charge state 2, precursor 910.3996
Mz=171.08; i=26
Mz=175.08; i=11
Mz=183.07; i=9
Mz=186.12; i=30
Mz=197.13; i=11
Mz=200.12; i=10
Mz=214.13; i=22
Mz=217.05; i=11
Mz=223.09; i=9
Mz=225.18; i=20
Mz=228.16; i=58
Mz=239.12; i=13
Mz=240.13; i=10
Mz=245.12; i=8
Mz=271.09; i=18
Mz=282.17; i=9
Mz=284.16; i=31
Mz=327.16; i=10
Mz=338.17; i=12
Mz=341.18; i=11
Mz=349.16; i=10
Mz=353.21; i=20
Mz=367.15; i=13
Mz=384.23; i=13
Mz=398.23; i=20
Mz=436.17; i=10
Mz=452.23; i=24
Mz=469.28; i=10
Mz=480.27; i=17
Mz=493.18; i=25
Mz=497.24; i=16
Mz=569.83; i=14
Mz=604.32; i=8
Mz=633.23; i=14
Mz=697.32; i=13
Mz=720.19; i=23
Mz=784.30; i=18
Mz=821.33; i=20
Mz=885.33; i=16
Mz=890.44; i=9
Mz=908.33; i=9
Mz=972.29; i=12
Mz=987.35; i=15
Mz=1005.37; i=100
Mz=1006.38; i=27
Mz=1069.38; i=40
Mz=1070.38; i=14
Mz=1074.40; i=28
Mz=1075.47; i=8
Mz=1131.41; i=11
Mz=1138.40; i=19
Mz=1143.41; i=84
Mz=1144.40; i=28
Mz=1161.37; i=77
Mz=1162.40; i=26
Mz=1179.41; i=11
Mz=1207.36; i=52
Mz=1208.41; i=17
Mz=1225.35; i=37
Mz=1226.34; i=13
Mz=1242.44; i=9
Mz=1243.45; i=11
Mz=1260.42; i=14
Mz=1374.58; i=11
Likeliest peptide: GLLNVSS[+79.9663]PSTSGM[+15.9949]GSSSR
Posterior probability: 95%
Molecular formula: C68H119N22O32PS
Share of listed intensity explained: 29%
Backbone bonds with an ion: 13 of 17
Protein: Protein REVEILLE 8 (RVE8, Q8RWU3)
Position in protein: 176-193
Taxon: Arabidopsis thaliana
Precursor neutral mass: 1818.785 Da
Fragment ions:
| m/z | ion |
|---|---|
| 171.08 | b2 |
| 175.08 | y1 |
| 245.12 | y2-NH3 |
| 284.16 | b3 |
| 349.16 | y3 |
| 398.23 | b4 |
| 436.17 | y4 |
| 469.28 | a5 |
| 480.27 | b5-NH3 |
| 493.18 | y5 |
| 497.24 | b5 |
| 569.83 | y12-H3PO4 2+ |
| 697.32 | y7 |
| 784.30 | y8 |
| 885.33 | y9 |
| 972.29 | y10 |
| 1069.38 | y11 |
| 1070.38 | y11 iso1 |
| 1138.40 | y12-H3PO4 |
| 1225.35 | y13-H3PO4 |
| 1226.34 | y13-H3PO4 iso1 |

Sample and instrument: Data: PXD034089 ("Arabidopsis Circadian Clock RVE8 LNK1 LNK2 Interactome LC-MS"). Organism: Arabidopsis thaliana. Affinity purification-mass spectrometry was used to find time-of-day-specific protein interactors of the Arabidopsis circadian clock proteins RVE8, LNK1 and LNK2. HFC-tagged baits were purified from 10-day-old seedlings harvested at ZT5 and ZT9 under 12 h light:12 h dark cycles. YFP-COR27 and GFP-COR28 were also purified at ZT9. The data come from Orbitrap Fusion Lumos. Fragments were measured at unit resolution, so match them within 0.5 m/z.